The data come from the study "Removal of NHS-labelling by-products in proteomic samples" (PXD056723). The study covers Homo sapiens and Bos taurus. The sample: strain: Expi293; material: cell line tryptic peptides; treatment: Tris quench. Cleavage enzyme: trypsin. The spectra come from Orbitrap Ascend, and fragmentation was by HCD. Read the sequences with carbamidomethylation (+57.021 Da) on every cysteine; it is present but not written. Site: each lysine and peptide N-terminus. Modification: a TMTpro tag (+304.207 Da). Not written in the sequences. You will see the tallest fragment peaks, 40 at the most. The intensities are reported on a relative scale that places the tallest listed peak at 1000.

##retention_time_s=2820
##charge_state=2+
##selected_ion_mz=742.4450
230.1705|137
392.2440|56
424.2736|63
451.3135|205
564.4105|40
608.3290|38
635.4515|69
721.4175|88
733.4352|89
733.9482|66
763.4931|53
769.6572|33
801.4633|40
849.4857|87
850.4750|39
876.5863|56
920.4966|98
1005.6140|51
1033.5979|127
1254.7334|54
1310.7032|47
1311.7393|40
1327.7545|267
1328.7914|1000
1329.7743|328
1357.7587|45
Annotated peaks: 451.3135 (y1+ +K), 564.4105 (y2+ +I), 635.4515 (y3+ +A), 763.4931 (y4+ +Q), 876.5863 (y5+ +L), 1005.6140 (y6+ +E), 392.2440 (b1+ +S), 608.3290 (b3+ +SE), 721.4175 (b4+ +L), 920.4966 (b6+ +QA), 1033.5979 (b7+ +I), 733.4352 (precursor-H2O++), 733.9482 (precursor-NH3++)
Proposed peptide: SSELQAIK
Chance of being right: 99%
Bonds covered: 7 of 7
Protein: RNA-binding protein Raly (RALY, Q9UKM9)
Location: 184-191
Taxon: Homo sapiens
Observed mass: 1482.875 Da
Stretches of unproven order: none